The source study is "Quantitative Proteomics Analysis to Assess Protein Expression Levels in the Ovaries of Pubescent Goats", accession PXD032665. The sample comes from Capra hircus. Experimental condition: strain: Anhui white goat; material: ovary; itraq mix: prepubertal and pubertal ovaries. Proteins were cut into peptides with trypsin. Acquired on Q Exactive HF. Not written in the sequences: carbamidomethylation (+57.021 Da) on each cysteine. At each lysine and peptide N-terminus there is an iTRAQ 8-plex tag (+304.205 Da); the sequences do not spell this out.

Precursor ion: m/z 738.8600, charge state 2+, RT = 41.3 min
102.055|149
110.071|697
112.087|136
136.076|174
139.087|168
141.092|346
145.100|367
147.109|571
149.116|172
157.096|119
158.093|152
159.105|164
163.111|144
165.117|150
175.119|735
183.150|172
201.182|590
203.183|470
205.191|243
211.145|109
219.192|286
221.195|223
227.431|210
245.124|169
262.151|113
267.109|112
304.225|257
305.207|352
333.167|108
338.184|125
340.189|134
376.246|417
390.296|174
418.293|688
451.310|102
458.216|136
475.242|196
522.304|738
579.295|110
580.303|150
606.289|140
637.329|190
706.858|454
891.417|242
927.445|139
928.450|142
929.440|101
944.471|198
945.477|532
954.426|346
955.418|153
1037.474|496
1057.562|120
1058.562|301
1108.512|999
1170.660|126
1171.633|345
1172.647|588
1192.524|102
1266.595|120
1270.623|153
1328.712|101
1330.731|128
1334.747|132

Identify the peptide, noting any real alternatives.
{"AM[Oxidation]GMEDFISR": "98%"}

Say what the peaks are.
102.055 → Imm-E
112.087 → Imm-R-17
158.093 → y1-17
175.119 → y1
245.124 → y2-17
262.151 → y2
376.246 → b1
522.304 → y4
580.303 → b3
637.329 → y5
706.858 → precursor-64^2
891.417 → b6-64
954.426 → y8
955.418 → b6
1037.474 → y9-64

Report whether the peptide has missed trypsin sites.
Missed cleavages: none.